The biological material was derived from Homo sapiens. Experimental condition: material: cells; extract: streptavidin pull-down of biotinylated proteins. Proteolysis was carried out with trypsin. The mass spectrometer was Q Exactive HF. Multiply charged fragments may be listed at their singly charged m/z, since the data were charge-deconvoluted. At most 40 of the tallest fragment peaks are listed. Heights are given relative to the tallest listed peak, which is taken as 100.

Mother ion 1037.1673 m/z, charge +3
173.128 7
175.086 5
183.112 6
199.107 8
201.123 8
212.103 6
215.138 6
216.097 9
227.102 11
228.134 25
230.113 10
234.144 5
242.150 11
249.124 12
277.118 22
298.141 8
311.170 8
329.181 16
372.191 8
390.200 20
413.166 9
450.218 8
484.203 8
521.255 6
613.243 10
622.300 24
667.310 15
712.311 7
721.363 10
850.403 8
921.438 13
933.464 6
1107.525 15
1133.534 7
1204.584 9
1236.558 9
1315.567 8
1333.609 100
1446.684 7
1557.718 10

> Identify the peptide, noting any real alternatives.
#1 EFLVSGSNVEAAMSLQLPEADAEVTASESK - 0.99

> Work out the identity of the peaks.
234.144 y2; 450.218 y4; 521.255 y5; 622.300 y6; 721.363 y7; 850.403 y8; 921.438 y9; 1107.525 y11; 1236.558 y12; 1333.609 y13; 667.310 y13++; 1446.684 y14; 277.118 b2; 390.200 b3; 933.464 b9; 1133.534 b11; 1204.584 b12; 1557.718 y15-NH3; 372.191 b3-H2O; 249.124 a2; 173.128 int. SL-CO; 183.112 int. SL-H2O; 199.107 int. PE-CO; 201.123 int. SL; 227.102 int. PE; 242.150 int. LQ; 298.141 int. PEA; 311.170 int. SLQ-H2O; 329.181 int. SLQ; 413.166 int. PEAD; 484.203 int. PEADA; 613.243 int. PEADAE

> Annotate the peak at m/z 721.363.
m/z 721.363 is assigned as y7, that is, the last 7 residues (VTASESK), charge 1+.